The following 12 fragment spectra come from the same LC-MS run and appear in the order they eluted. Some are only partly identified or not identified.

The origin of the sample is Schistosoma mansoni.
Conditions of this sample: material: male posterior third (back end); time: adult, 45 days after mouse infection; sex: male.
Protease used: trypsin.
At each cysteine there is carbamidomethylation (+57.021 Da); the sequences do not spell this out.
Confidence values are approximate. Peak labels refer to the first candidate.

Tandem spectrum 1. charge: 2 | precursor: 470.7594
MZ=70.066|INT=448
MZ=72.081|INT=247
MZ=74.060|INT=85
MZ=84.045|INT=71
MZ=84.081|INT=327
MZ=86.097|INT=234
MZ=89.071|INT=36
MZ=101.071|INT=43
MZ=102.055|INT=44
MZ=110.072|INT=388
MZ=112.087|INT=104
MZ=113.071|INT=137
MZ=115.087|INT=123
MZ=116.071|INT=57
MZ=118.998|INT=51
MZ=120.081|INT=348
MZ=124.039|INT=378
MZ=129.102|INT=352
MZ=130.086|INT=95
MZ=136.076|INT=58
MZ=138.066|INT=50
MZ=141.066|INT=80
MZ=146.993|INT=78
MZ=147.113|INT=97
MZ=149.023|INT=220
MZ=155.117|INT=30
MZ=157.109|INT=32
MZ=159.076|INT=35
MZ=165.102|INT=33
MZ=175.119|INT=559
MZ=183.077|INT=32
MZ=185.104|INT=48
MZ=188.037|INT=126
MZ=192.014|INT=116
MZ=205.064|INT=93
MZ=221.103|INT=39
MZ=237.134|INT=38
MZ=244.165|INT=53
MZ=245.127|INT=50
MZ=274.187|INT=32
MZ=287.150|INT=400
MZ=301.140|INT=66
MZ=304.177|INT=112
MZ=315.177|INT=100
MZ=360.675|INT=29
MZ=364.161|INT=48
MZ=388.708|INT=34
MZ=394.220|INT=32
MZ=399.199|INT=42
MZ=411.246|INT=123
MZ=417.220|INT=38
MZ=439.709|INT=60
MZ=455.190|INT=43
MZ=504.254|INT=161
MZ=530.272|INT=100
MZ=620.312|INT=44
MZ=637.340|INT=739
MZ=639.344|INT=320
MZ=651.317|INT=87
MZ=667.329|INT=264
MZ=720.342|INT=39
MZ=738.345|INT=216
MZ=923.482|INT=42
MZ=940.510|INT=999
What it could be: no reliable match

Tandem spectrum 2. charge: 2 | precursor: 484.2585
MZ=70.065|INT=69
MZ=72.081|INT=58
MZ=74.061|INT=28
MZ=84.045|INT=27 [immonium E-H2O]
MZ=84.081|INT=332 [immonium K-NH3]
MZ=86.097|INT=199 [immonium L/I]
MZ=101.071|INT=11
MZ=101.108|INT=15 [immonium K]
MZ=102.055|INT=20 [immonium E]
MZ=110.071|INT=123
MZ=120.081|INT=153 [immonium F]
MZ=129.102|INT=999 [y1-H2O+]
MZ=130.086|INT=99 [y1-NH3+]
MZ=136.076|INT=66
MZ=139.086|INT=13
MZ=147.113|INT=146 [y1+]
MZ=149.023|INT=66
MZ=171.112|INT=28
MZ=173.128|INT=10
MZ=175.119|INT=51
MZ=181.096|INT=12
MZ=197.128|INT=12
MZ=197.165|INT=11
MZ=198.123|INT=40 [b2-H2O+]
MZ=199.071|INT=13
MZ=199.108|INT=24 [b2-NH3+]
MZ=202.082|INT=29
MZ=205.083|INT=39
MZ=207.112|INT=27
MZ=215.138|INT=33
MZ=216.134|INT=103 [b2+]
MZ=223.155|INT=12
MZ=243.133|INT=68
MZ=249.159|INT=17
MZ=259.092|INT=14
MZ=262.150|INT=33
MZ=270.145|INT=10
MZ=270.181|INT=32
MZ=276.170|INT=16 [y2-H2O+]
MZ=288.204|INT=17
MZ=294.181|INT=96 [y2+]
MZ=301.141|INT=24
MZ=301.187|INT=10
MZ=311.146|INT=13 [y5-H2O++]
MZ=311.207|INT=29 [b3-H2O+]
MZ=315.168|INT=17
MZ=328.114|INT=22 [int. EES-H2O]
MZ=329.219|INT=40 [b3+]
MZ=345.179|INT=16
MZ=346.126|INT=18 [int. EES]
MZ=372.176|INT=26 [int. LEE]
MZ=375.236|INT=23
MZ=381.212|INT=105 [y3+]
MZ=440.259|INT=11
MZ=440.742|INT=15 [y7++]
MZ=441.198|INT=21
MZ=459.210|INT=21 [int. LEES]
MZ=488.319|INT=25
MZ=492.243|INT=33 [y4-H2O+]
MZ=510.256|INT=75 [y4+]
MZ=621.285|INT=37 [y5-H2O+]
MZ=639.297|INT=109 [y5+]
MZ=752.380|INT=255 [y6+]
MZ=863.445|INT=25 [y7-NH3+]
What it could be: {"SKLEESFK": "99%"}

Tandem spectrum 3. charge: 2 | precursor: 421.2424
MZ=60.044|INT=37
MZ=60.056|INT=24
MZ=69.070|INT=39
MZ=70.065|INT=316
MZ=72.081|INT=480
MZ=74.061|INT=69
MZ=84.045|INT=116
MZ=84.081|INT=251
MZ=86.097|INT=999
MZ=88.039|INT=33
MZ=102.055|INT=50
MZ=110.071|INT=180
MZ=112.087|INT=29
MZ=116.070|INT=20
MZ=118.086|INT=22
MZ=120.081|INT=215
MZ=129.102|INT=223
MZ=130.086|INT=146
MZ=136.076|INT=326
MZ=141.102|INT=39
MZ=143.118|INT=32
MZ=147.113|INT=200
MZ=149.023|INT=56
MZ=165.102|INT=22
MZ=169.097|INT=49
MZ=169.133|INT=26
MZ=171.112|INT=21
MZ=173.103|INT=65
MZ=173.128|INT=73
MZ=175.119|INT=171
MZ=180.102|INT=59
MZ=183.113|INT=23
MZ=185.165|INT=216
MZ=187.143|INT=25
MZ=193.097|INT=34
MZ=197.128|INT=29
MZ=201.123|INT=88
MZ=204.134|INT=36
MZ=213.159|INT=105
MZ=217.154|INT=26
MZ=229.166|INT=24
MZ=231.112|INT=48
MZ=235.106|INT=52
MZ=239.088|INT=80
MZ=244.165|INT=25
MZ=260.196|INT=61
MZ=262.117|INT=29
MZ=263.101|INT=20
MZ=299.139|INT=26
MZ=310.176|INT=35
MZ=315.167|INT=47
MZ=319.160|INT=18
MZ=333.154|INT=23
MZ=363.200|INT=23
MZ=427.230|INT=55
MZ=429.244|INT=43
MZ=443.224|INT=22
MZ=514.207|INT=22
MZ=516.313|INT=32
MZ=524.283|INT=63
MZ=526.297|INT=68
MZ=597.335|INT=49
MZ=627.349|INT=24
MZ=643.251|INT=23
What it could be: none found

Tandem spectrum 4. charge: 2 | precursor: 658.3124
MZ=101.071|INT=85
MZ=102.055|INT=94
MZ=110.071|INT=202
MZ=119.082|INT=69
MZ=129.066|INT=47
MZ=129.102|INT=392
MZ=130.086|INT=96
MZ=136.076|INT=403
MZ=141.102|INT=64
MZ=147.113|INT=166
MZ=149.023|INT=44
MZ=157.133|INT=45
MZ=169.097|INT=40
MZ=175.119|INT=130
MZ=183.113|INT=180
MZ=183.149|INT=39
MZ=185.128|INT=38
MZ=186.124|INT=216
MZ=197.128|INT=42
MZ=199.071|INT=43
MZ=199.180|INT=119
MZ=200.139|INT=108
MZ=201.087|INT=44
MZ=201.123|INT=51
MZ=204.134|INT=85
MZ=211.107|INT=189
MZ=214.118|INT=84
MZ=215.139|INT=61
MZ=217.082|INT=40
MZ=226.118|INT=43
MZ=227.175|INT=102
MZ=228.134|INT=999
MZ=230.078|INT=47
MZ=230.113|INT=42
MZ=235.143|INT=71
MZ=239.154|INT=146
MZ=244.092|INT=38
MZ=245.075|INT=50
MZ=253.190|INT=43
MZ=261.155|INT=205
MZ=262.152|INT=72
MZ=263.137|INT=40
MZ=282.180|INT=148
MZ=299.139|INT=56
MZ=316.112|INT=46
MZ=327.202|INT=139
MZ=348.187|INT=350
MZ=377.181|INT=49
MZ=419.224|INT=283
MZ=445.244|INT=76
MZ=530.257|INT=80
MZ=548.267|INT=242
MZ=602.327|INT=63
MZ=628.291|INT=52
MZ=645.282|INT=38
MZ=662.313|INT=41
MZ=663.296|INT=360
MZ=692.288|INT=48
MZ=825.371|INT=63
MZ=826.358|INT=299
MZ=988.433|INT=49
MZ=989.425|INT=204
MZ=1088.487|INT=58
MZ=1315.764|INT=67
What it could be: no confident match

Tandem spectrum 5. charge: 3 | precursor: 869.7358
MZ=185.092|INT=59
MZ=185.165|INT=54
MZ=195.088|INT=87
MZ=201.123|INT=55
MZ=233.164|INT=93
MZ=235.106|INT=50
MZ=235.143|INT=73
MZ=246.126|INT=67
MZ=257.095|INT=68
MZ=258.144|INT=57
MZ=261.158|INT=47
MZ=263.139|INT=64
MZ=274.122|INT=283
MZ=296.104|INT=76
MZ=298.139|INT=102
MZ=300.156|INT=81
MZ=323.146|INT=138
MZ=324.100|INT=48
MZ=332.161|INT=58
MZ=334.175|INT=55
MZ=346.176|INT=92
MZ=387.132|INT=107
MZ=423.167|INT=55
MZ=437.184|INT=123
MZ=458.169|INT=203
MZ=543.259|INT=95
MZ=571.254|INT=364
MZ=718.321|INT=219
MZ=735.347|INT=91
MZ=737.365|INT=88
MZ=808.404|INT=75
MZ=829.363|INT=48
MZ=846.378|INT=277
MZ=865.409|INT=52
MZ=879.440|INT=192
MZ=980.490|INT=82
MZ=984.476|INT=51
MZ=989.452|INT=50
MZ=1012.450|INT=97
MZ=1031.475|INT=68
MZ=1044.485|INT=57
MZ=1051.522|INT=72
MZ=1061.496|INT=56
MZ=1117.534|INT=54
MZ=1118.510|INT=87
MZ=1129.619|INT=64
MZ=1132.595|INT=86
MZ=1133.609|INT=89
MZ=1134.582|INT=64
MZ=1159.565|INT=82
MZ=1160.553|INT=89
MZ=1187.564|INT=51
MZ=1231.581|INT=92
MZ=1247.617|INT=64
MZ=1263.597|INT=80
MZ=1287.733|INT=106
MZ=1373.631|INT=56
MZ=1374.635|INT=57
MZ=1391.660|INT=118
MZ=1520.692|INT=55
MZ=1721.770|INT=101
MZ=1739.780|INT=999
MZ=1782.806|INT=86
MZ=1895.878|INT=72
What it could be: none found

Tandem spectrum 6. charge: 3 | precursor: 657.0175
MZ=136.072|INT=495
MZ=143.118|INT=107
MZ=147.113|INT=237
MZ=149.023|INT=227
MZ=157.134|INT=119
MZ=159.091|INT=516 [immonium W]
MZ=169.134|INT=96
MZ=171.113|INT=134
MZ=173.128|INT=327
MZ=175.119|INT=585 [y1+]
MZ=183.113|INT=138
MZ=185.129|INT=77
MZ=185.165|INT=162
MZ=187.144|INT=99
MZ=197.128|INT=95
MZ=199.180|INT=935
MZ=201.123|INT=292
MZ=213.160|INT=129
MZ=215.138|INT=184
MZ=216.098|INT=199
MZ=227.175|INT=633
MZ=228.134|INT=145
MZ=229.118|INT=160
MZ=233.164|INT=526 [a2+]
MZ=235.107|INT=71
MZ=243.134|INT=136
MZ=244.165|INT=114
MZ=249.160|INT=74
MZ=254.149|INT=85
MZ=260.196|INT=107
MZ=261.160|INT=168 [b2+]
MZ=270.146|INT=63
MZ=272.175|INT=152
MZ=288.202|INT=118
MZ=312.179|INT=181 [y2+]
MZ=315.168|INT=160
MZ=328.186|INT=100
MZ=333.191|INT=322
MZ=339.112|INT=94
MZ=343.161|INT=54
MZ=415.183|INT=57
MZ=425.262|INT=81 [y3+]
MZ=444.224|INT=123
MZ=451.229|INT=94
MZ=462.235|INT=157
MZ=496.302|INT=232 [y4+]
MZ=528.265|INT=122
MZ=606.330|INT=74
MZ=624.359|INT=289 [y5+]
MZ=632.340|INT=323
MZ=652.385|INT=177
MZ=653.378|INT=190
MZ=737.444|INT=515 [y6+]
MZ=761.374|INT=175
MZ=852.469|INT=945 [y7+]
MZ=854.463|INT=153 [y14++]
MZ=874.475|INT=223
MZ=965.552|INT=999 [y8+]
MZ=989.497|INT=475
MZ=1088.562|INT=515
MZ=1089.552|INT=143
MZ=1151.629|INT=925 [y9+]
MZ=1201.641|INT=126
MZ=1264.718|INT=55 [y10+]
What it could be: {"IFNTNNLWIDLQALHR picked at isotope +1": "90%"}

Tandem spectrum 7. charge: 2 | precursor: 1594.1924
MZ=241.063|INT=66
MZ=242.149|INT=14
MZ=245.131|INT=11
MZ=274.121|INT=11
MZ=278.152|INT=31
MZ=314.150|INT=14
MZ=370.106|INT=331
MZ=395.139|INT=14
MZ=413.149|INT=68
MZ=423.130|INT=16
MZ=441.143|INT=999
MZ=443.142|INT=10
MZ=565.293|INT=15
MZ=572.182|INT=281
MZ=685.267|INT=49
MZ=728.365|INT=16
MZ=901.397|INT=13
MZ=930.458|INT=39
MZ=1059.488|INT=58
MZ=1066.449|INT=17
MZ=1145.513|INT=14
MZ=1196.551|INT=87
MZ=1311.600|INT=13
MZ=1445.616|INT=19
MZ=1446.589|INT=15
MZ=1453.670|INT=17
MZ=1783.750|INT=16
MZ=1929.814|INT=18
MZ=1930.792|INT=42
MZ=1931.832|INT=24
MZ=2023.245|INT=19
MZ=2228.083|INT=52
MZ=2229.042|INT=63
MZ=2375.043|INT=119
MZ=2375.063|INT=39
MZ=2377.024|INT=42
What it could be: none found

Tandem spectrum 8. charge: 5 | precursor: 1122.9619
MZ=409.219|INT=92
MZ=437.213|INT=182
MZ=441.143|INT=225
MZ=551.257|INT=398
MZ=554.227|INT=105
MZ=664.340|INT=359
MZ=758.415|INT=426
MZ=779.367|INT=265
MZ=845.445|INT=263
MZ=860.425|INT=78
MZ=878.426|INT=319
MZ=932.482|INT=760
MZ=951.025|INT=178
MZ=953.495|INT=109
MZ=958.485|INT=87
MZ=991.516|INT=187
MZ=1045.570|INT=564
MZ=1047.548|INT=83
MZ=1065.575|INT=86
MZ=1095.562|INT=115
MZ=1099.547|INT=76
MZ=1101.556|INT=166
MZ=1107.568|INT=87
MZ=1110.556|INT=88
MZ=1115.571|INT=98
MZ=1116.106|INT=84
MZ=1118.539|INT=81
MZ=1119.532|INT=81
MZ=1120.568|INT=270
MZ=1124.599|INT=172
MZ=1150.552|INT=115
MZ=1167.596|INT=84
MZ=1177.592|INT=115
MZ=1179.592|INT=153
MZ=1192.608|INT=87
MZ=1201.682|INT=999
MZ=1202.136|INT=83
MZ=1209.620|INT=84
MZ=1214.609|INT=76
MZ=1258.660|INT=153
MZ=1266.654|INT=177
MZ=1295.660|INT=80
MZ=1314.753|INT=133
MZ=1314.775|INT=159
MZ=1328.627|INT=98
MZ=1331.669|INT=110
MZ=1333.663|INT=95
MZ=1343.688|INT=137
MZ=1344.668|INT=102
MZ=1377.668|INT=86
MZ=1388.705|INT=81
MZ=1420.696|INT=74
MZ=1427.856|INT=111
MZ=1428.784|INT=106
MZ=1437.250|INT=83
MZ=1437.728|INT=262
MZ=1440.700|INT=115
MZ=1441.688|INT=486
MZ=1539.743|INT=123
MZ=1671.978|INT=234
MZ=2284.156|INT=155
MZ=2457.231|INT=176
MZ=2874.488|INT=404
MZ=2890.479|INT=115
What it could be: not identified

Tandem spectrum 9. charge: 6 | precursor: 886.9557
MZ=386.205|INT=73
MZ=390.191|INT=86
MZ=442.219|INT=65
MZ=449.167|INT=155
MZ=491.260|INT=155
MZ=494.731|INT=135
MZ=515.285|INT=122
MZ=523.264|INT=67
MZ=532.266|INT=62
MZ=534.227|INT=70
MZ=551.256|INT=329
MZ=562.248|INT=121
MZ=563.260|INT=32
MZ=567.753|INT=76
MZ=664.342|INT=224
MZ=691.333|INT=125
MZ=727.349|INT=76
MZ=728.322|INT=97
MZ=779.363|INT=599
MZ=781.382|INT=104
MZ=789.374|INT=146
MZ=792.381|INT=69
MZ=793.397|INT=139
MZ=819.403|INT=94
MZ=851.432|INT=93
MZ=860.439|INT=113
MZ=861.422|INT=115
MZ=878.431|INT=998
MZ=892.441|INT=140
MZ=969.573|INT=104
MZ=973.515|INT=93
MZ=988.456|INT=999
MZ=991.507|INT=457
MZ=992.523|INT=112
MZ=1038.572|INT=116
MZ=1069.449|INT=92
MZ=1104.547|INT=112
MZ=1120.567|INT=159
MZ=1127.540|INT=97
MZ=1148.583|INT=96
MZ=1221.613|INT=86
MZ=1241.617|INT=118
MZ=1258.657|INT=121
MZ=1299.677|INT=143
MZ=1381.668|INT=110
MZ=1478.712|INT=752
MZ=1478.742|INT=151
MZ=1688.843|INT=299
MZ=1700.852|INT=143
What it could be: no confident match

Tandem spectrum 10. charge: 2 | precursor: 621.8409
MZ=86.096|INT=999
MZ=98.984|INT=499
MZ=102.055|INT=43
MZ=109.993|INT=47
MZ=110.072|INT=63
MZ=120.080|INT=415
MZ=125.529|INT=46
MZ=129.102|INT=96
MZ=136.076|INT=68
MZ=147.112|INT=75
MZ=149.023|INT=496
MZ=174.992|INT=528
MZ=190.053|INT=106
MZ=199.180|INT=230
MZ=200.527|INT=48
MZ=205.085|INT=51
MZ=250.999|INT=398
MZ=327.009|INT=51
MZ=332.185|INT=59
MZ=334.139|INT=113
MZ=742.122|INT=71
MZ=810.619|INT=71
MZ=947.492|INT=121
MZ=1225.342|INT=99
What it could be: unassigned

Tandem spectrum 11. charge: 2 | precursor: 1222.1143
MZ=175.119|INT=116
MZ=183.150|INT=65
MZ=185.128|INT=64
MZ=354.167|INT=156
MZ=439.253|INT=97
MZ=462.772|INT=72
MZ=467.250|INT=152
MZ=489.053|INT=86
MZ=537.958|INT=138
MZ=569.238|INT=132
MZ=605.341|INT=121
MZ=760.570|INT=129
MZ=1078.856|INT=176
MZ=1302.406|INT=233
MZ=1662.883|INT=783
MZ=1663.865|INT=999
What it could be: no confident match

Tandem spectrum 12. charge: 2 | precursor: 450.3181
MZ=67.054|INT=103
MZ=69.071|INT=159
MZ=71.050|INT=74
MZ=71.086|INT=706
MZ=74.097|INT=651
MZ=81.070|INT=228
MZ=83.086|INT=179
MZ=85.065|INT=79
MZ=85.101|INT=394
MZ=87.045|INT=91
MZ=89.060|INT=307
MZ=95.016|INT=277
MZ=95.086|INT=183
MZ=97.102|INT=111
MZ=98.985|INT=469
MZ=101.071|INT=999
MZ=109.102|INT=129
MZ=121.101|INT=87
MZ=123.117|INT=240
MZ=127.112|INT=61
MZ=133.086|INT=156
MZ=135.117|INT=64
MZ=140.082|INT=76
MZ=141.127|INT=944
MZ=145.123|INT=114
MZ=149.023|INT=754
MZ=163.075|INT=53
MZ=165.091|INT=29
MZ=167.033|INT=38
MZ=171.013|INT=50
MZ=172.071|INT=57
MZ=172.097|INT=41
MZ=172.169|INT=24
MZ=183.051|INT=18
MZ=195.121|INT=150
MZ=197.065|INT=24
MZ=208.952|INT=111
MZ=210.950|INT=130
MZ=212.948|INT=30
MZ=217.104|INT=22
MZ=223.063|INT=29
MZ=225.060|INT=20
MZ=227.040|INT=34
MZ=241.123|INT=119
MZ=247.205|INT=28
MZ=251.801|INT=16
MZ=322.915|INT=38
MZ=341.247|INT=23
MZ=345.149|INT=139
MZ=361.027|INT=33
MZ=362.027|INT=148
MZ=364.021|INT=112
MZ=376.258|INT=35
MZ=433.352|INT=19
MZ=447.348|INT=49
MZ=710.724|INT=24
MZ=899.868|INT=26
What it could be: unknown